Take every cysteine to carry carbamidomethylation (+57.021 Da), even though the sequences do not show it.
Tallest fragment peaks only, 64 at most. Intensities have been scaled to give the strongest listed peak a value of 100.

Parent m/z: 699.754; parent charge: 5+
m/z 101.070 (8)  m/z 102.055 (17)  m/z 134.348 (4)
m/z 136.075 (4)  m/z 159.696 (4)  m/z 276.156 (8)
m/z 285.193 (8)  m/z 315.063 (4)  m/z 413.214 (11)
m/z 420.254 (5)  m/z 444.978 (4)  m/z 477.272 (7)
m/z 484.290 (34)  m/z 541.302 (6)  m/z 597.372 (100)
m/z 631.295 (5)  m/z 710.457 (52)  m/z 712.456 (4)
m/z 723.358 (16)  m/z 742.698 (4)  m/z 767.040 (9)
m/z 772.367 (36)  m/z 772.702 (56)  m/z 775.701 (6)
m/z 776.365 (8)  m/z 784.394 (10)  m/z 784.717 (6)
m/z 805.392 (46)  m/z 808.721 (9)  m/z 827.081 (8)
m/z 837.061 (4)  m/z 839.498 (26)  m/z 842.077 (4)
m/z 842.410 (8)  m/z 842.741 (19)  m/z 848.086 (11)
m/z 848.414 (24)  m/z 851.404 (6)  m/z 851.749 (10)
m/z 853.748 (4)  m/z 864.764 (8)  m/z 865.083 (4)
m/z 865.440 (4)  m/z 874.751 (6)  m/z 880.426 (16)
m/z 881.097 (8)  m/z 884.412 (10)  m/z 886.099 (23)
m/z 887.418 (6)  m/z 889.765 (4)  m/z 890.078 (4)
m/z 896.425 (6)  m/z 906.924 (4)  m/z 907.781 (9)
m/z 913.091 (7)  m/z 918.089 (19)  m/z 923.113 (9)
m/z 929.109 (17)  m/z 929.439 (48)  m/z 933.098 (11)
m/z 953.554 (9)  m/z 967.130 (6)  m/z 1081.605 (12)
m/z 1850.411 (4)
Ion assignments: y2 +EK 276.156 | y3 +H 413.214 | y17+++ 723.358 | y18+++ +M[Oxidation] 772.367 | y19+++ +V 805.392 | y20+++ +Q 848.086 | y21+++ +N 886.099 | y22+++ +E 929.109 | b4 484.290 | b5 +I 597.372 | b6 +I 710.457 | b7 +E 839.498 | b7++ 420.254 | b8 +N 953.554 | b8++ 477.272 | b9 +Q 1081.605 | b9++ 541.302 | immonium Q 101.070 | immonium E 102.055 | immonium Y 136.075 | y18+++ isotope 772.702 | y20+++ isotope 848.414 | y22+++ isotope 929.439
ID: IRVDIIENQVM[Oxidation]DFRTQLIRLCYSSDHEK 0.90
Modified residues: oxidation on M11; Calculated monoisotopic mass: 3493.7446 Da; Explained intensity: 66%; From protein: Glutathione S-transferase Mu 3 (GSTM3, P21266); Measured neutral mass: 3493.734 Da

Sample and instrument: Sample species: Homo sapiens. The peptides result from digestion with trypsin. MS/MS fragmentation: HCD.